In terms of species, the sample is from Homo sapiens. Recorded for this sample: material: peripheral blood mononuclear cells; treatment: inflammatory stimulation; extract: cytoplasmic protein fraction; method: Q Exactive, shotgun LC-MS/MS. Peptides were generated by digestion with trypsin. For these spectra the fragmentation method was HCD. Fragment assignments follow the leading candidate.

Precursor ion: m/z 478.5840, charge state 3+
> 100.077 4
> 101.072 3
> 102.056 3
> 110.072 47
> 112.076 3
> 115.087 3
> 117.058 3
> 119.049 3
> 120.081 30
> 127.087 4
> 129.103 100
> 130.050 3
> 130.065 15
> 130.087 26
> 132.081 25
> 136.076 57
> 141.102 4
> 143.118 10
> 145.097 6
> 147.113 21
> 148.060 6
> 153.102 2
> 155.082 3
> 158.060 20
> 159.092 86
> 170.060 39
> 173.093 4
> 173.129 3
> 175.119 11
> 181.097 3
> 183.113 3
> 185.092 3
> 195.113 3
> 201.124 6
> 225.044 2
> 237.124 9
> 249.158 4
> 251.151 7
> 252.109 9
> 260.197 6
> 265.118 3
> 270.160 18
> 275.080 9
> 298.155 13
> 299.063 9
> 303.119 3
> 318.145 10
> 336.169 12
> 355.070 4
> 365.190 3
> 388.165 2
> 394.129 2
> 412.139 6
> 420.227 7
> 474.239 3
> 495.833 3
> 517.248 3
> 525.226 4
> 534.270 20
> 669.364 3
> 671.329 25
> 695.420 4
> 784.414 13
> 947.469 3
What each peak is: 147.113 [y1+ +K]; 260.197 [y2+ +L]; 420.227 [y3+ +C[Carbamidomethyl]]; 534.270 [y4+ +N]; 671.329 [y5+ +H]; 336.169 [y5++]; 784.414 [y6+ +I]; 947.469 [y7+ +Y]; 474.239 [y7++]; 129.103 [y1-H2O+]; 130.087 [y1-NH3+]; 517.248 [y4-NH3+]; 298.155 [b2-NH3+]; 145.097 [internal-AT-CO]; 155.082 [internal-AT-H2O]; 173.093 [internal-AT]; 237.124 [internal-TY-CO]; 251.151 [internal-IH]; 252.109 [internal-HN]; 265.118 [internal-TY]; 275.080 [internal-NC[Carbamidomethyl]]; 365.190 [internal-IHN]; 388.165 [internal-NC[Carbamidomethyl]L]; 412.139 [internal-HNC[Carbamidomethyl]]; 525.226 [internal-IHNC[Carbamidomethyl]]; 110.072 [imm. H]; 136.076 [imm. Y]; 159.092 [imm. W]
Ranked matches:
  WKATYIHNC[Carbamidomethyl]LK (99%)
PTMs: carbamidomethylation on C9 | Formula: C66H100N18O16S | Calculated monoisotopic mass: 1432.7285 Da | Precursor error: +1.1 ppm | Intensity explained: 65% | Bonds covered: 7 of 10 | Protein: Vacuolar protein sorting-associated protein VTA1 homolog (VTA1, Q9NP79) | Protein's organism: Homo sapiens | Order not fixed by the main ion series: W1-T4